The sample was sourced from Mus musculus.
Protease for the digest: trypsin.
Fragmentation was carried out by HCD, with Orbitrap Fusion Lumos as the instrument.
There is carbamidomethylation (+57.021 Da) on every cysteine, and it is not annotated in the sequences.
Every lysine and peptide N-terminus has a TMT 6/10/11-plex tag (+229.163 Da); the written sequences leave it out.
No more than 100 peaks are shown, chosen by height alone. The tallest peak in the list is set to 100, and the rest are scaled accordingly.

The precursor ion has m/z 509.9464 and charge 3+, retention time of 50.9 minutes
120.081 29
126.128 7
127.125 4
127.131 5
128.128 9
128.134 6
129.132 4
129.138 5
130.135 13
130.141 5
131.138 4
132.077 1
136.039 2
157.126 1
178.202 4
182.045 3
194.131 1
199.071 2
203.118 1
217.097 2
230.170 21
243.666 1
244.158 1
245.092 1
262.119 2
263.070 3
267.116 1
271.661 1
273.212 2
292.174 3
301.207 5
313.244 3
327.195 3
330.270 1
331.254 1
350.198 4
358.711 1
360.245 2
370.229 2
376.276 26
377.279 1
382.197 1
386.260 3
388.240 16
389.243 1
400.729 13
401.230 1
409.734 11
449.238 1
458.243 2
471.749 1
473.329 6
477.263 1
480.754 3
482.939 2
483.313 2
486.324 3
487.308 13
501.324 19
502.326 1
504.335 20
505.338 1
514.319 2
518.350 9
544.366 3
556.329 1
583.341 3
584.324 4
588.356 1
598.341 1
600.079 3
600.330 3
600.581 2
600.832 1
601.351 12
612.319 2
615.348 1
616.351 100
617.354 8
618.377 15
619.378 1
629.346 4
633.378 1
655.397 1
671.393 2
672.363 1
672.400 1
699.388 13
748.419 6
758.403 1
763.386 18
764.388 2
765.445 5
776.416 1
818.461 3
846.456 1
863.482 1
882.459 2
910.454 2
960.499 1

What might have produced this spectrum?
1. ASLDM(+15.99)FNQK (prob. 99%)

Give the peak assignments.
F immonium	120.081
reporter ion	126.128
reporter ion	127.125
reporter ion	127.131
reporter ion	128.128
reporter ion	128.134
reporter ion	129.132
reporter ion	129.138
reporter ion	130.135
reporter ion	130.141
reporter ion	131.138
intact tag	230.170
y_2-17^2	244.158
int(FN)	262.119
int(DM(+15.99))	263.070
a_1	273.212
b_1	301.207
a_2	360.245
b_2-18	370.229
y_1	376.276
y_1+i	377.279
b_2	388.240
b_2+i	389.243
a_3	473.329
b_3-18	483.313
y_2-18	486.324
y_2-17	487.308
b_3	501.324
b_3+i	502.326
y_2	504.335
y_2+i	505.338
a_4	588.356
b_4-18	598.341
y_3-17	601.351
b_4	616.351
b_4+i	617.354
y_3	618.377
y_3+i	619.378
b_5-64	699.388
y_4-17	748.419
b_5	763.386
b_5+i	764.388
y_4	765.445
b_6-64	846.456
a_6	882.459
b_6	910.454
b_7-64	960.499

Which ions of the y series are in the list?
y1, y2, y3 and y4.

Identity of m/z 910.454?
The peak at m/z 910.454 is assigned to b_6, which represents the first 6 residues (ASLDMF), charge 1+.

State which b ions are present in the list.
b1, b2, b3, b4, b5 and b6.

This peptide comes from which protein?
Hydroxymethylglutaryl-CoA synthase, mitochondrial (Hmgcs2, P54869), residues 359 to 367.